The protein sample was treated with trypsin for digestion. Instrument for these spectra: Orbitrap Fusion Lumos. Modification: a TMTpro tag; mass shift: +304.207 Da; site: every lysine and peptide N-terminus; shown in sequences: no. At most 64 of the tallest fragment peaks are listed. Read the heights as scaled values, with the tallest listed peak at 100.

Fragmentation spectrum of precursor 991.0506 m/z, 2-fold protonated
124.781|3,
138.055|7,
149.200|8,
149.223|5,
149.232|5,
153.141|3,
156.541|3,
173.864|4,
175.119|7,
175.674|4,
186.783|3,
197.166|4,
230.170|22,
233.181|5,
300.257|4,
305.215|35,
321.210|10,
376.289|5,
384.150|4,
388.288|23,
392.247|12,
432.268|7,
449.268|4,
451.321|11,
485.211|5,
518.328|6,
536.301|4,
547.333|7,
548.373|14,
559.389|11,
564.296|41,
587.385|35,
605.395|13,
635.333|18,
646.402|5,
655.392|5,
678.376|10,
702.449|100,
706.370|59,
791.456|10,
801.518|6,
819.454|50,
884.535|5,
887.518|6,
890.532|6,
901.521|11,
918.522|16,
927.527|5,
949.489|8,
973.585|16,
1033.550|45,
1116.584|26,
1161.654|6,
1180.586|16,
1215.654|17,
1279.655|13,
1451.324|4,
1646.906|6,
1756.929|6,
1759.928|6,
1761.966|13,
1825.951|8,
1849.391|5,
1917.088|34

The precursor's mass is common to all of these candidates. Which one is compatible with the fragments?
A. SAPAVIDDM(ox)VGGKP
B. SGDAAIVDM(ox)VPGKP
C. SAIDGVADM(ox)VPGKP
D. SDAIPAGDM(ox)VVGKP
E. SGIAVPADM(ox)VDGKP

B
Matched b and y ions stand at 3 for A, 14 for B, 9 for C, 3 for D and 4 for E.

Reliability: very high
Fragment ions:
ion	m/z
whole tag	305.22
b1+	392.25
b2+	449.27
a3+	536.30
y2+	548.37
b3+	564.30
y3-H2O+	587.39
y3+	605.40
b4+	635.33
a5+	678.38
y4+	702.45
b5+	706.37
a6+	791.46
y5+	801.52
b6+	819.45
a7+	890.53
b7+	918.52
b8+	1033.55
b9-CH4SO+	1116.58
b9+	1180.59
b10-CH4SO+	1215.65
b10+	1279.66